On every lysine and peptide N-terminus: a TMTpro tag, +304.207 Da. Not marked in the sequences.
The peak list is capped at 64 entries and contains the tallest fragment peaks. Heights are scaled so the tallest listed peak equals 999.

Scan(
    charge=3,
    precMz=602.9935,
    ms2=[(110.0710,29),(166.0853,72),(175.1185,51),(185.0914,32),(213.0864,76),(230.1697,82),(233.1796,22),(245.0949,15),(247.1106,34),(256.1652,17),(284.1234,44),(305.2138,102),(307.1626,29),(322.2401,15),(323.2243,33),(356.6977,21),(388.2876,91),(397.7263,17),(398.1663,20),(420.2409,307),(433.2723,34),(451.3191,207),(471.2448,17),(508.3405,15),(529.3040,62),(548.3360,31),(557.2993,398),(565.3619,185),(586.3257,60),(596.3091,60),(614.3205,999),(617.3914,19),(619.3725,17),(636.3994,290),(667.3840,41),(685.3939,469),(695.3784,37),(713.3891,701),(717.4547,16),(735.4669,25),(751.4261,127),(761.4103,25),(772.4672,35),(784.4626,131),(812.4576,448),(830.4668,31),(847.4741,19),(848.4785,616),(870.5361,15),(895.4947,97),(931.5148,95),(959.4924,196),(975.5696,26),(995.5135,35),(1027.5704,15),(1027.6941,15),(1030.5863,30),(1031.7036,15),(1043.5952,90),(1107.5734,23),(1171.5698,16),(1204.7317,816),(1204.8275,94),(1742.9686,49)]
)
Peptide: N[+0.9840]HGVVM[+15.9949]PDANK 0.99
Modified residues: deamidation on N1 and oxidation on M6 | Elemental formula: C65[13C]14H129N17[15N]4O24S | Calculated monoisotopic mass: 1805.9591 Da | Precursor error: -0.2 ppm | Intensity explained: 77% | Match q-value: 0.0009 | Organism: Mus musculus | Neutral mass: 1805.959 Da
Peak identities:
mz,ion
614.3205,b3
713.3891,b4
848.4785,y5
685.3939,a4
812.4576,b5
557.2993,b2
420.2409,b1
636.3994,y3
451.3191,y1
959.4924,b6
565.3619,y2
784.4626,a5
751.4261,y4
305.2138,tag ion
895.4947,b6-64
931.5148,y6-64
213.0864,internal PD
529.3040,a2
596.3091,b3-18
586.3257,a3
284.1234,internal PDA
695.3784,b4-18
995.5135,y6
247.1106,internal VM[+15.9949]
185.0914,internal PD-28
548.3360,y2-17
830.4668,y5-18
1030.5863,y7-64
110.0710,immonium H
1107.5734,b8-64
398.1663,internal PDAN
619.3725,y3-17
397.7263,b5-18^2+
256.1652,internal GVV
471.2448,b6-18^2+
1171.5698,b8
245.0949,internal M[+15.9949]P

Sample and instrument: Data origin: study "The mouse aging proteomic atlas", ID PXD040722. The sample derives from Mus musculus. Sample conditions: strain: C57BL/6J; genotype: wild type; mixed in run: ages 6, 15, 24 and 30 months. Enzyme: trypsin. Spectra were acquired on Orbitrap Fusion Lumos.